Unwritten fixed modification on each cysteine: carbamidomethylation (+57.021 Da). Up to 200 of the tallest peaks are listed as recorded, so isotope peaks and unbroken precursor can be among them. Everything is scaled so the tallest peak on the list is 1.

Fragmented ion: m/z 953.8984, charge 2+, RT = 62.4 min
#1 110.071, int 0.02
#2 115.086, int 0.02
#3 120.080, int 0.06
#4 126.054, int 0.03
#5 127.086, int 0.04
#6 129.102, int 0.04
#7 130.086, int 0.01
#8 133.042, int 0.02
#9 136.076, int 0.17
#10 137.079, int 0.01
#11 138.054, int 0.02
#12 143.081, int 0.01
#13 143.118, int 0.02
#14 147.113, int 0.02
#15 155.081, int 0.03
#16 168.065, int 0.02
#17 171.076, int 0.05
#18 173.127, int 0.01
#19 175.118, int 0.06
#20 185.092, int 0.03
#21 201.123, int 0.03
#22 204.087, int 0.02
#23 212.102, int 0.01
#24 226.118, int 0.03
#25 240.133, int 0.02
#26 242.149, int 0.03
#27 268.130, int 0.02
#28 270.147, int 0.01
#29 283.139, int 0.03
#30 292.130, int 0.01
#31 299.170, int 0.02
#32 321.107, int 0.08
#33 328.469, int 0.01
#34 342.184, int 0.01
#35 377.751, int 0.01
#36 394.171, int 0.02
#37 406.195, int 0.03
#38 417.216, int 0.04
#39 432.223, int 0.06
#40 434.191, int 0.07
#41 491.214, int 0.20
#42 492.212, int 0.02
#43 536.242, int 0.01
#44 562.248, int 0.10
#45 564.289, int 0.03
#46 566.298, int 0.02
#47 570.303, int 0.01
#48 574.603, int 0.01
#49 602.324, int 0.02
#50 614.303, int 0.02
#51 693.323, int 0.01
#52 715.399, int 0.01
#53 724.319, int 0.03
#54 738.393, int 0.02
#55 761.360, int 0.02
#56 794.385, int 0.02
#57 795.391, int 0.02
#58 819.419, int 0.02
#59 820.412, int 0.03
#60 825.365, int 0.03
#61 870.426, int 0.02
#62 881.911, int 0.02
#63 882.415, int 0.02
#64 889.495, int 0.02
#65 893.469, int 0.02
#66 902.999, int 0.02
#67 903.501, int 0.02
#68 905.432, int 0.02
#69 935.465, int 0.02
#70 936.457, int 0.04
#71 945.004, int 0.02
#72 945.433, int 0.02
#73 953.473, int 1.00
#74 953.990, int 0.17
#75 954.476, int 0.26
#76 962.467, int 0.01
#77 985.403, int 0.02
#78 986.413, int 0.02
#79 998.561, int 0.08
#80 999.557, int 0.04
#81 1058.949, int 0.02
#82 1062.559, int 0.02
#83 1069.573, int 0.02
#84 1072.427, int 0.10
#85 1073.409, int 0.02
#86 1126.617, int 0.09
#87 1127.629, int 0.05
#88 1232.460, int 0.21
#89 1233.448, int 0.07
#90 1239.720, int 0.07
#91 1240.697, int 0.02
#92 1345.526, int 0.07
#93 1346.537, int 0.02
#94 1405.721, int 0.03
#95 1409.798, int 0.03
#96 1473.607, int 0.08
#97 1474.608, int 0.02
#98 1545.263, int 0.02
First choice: [+27.9949]-EYLGAICSCTCFGGQR
Certainty: 0.90
PTMs: formylation on the N-terminus | Calculated mass: 1905.7808 Da | Error: +0.8 ppm | Matched intensity: 32% | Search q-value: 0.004 | Protein match: Fibronectin (FN1, P02751) | Position in protein: 2402-2417 | Measured neutral mass: 1905.782 Da | Stretches of unproven order: E1-Y2, G13-Q15
Fragment assignments: 120.080 immonium F | 133.042 immonium C(cam) | 136.076 immonium Y | 137.079 immonium Y 13C | 175.118 y1 | 242.149 int(LGA) | 321.107 b2 | 406.195 a3 | 417.216 y4 | 434.191 b3 | 491.214 b4 | 562.248 b5 | 564.289 y5 | 724.319 y6 | 825.365 y7 | 985.403 y8 | 986.413 y8 13C | 1072.427 y9 | 1232.460 y10 | 1345.526 y11 | 1346.537 y11 13C | 1473.607 y13 | 1474.608 y13 13C

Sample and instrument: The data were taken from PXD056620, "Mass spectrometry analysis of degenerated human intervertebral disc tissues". Derived from Homo sapiens. Cleaved with trypsin. Fragmentation was carried out by HCD, with Q Exactive HF as the instrument.